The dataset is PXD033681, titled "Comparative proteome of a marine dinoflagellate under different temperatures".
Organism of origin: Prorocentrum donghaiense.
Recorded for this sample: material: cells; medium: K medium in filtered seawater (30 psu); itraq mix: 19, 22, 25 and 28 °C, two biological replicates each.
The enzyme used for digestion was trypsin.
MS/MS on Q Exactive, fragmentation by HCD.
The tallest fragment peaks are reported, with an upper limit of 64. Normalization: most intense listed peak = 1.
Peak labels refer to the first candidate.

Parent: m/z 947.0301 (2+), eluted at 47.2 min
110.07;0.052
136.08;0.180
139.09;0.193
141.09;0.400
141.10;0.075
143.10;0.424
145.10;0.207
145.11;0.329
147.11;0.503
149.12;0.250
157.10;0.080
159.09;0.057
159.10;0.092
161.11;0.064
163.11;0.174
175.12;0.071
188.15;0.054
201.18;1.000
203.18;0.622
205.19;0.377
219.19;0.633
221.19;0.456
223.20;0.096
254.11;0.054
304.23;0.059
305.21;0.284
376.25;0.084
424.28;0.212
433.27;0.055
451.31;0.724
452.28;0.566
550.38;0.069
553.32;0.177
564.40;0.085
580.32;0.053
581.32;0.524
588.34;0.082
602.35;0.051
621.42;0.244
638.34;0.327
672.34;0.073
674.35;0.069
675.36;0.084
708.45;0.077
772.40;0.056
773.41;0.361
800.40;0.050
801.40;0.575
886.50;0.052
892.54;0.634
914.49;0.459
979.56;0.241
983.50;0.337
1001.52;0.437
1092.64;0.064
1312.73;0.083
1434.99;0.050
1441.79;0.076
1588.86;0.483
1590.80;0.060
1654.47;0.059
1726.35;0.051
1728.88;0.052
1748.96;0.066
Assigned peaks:
136.08,imm. Y
305.21,whole tag
424.28,a1
451.31,y1
452.28,b1
553.32,a2
564.40,y2
581.32,b2
621.42,y3
638.34,b3
708.45,y4
773.41,a4
801.40,b4
892.54,y6
914.49,b5
979.56,y7
983.50,b6-H2O
1001.52,b6
1092.64,y8
1312.73,y10
1441.79,y11
Match: [iTRAQ8plex]-FEGYLSPSSGLK[iTRAQ8plex] [99%]
Molecular formula: C73[13C]14H137N19[15N]2O25; Mass error: -2.6 ppm; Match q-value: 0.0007